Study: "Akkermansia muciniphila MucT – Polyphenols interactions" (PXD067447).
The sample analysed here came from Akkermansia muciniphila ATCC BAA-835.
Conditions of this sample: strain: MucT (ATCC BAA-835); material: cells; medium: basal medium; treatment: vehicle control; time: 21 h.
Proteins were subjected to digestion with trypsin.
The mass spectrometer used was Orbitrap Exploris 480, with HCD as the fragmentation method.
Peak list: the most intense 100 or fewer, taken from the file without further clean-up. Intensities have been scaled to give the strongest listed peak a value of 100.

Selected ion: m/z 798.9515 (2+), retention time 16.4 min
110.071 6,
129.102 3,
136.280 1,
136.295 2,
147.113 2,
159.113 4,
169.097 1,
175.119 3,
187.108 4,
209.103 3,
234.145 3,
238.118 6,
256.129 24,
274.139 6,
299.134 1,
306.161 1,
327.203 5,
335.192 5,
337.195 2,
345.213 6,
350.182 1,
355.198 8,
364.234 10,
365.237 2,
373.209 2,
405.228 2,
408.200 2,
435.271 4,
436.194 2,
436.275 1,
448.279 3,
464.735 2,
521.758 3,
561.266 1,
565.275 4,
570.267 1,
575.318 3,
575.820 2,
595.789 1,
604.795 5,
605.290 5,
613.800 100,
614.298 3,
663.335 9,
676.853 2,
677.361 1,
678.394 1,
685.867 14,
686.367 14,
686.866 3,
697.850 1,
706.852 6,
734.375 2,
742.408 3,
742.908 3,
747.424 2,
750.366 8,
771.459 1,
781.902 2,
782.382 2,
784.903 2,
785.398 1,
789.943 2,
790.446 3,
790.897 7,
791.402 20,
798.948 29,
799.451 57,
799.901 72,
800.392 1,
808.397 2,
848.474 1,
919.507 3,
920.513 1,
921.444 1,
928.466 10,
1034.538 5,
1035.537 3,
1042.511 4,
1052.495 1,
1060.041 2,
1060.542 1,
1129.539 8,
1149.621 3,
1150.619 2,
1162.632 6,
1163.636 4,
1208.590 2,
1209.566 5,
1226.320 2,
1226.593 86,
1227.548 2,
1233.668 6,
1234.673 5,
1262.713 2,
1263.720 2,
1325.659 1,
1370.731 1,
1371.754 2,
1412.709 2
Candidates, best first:
1) ILHAKDATGLEITSK (0.99)
Mods: none
Chemical formula: C70H121N19O23
Theoretical neutral mass: 1595.8883 Da
Precursor error: +0.1 ppm
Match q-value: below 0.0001
Source protein: L-aspartate oxidase (Amuc_1079, B2UR20)
Species: Akkermansia muciniphila
Observed mass: 1595.888 Da
Fragment matches: 798.948 [p^2+], 686.367 [y13^2+ iso1], 685.867 [y13^2+], 364.234 [b3], 1233.668 [y12], 110.071 [immonium H], 1162.632 [y11], 1234.673 [y12 iso1], 335.192 [y3], 1034.538 [y10], 435.271 [b4], 1163.636 [y11 iso1], 686.866 [y13^2+ iso2], 234.145 [y2], 790.446 [p-NH3^2+], 742.408 [y14^2+], 129.102 [y1-H2O], 742.908 [y14^2+ iso1], 1035.537 [y10 iso1], 919.507 [y9], 1149.621 [b11], 448.279 [y4], 575.318 [b11^2+], 789.943 [p-H2O^2+], 575.820 [b11^2+ iso1], 365.237 [b3 iso1], 747.424 [y7], 1262.713 [b12], 1150.619 [b11 iso1], 1263.720 [b12 iso1], 676.853 [y13-H2O^2+], 147.113 [y1], 848.474 [y8], 1370.731 [y13], 678.394 [b6], 920.513 [y9 iso1], 436.275 [b4 iso1]
Probably co-isolated: VSSVPSNHGESIVMR (2+), giving 175.119 [y1], 187.108 [b2], 274.139 [b3], 306.161 [y2], 373.209 [b4], 405.228 [y3], 808.397 [b8], 928.466 [y8], 1042.511 [y9], 1129.539 [y10], 1226.593 [y11], 1325.659 [y12]